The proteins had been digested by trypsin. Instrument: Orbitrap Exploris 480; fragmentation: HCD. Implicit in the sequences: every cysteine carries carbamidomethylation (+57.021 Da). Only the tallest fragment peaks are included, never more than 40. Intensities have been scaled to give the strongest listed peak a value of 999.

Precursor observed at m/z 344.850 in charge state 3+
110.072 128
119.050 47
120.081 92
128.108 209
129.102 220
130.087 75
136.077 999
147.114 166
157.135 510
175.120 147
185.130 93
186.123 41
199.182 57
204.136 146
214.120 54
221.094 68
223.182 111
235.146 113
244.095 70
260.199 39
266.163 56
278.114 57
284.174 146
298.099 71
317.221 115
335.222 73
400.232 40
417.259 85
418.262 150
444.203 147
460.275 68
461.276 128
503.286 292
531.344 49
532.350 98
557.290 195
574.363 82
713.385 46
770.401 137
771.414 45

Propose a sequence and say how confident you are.
1. VYGGVLCHK, probability 0.99

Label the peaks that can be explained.
* 110.072 = Imm-H
* 129.102 = y1-18
* 130.087 = y1-17
* 136.077 = Imm-Y
* 147.114 = y1
* 214.120 = GGV internal
* 235.146 = a2
* 266.163 = y2-18
* 278.114 = YGG internal
* 284.174 = y2
* 444.203 = y3
* 557.290 = y4
* 713.385 = y6
* 770.401 = y7

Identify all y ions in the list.
y1, y2, y3, y4, y6 and y7.

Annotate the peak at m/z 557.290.
Ion: y4. m/z: 557.290. Corresponds to the last 4 residues (LCHK), charge 1+.

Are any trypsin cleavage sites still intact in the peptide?
No missed cleavages.

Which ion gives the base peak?
Peak at m/z 136.077, assigned Imm-Y: the immonium ion of tyrosine.